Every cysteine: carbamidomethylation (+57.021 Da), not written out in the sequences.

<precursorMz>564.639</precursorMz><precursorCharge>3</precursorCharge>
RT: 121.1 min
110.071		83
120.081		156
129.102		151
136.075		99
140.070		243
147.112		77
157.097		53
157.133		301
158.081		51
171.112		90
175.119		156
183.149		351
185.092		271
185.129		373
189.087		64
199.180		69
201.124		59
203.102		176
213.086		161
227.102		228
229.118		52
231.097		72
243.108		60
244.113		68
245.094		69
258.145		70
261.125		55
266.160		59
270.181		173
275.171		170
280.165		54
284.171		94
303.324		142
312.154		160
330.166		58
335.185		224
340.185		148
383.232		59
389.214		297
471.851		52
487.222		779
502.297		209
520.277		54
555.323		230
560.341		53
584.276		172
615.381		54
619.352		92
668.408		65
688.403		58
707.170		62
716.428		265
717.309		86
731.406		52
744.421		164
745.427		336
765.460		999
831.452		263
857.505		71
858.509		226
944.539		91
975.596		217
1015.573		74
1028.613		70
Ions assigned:
y1 +K 147.11
y2 +H 284.17
y5 +SLA 555.32
y6 +I 668.41
y7 +P 765.46
y7++ 383.23
y9 +PL 975.60
y13++ 731.41
b2 +ET 231.10
b6 717.31
y1-H2O 129.10
y2-H2O 266.16
b2-H2O 213.09
a2 203.10
int. PEL 340.19
int. PELM[Oxidation] 487.22
int. PELM[Oxidation]P 584.28
int. PISLAH 619.35
imm(H) 110.07
Peptide candidates:
* ETPELM[Oxidation]PLPISLAHK (very strong, 99%)
Modifications: oxidation on M6 | Calculated monoisotopic mass: 1690.8964 Da | Explained intensity: 37% | Backbone bonds with an ion: 7 of 14 | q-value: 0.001

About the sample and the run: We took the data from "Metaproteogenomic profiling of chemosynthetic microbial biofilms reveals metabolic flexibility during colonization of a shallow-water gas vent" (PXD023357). Experimental condition: organism: microbial mat metagenome (Epsilon- and Gammaproteobacteria); material: filamentous microbial biofilm; setting: shallow-water marine gas vent, about 3 m depth; extract: total protein, Laemmli buffer and urea, in-gel trypsin digest; method: label-free nanoLC-MS/MS, C18, Q Exactive HF, data-dependent acquisition. enzyme=trypsin.